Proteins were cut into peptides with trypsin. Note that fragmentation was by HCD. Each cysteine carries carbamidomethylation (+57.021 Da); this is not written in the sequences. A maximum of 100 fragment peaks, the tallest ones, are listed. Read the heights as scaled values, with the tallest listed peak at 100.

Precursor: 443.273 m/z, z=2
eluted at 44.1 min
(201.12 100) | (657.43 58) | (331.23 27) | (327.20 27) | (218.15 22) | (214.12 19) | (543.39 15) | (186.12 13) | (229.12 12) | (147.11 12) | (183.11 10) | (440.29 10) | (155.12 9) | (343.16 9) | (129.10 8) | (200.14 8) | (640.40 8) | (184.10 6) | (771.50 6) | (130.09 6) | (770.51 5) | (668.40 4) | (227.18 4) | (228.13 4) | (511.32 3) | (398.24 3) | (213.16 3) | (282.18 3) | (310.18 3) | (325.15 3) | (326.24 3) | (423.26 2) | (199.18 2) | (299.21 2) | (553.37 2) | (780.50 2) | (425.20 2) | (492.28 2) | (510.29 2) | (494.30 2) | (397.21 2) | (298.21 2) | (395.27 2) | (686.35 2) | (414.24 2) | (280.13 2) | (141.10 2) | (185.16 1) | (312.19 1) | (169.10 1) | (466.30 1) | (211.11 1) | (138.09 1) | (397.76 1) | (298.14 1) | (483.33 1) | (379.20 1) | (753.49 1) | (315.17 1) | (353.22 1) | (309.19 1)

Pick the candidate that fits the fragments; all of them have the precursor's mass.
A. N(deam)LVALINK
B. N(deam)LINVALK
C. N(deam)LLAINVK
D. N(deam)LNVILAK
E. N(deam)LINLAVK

D - N(deam)LNVILAK.

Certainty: 99%
Marked peaks: 129.10 = y1-H2O, 130.09 = y1-NH3, 147.11 = y1, 185.16 = VI-CO internal, 186.12 = NV-CO internal, 199.18 = IL-CO internal, 200.14 = y2-H2O, 201.12 = a2, 211.11 = b2-H2O, 213.16 = VI internal, 214.12 = NV internal, 218.15 = y2, 227.18 = IL internal, 228.13 = LN internal, 229.12 = b2, 298.21 = ILA internal, 315.17 = a3, 325.15 = b3-H2O, 326.24 = VIL internal, 327.20 = LNV internal, 331.23 = y3, 343.16 = b3, 425.20 = b4-NH3, 440.29 = LNVI internal, 543.39 = y5, 640.40 = y6-NH3, 657.43 = y6, 668.40 = b6, 753.49 = y7-NH3, 770.51 = y7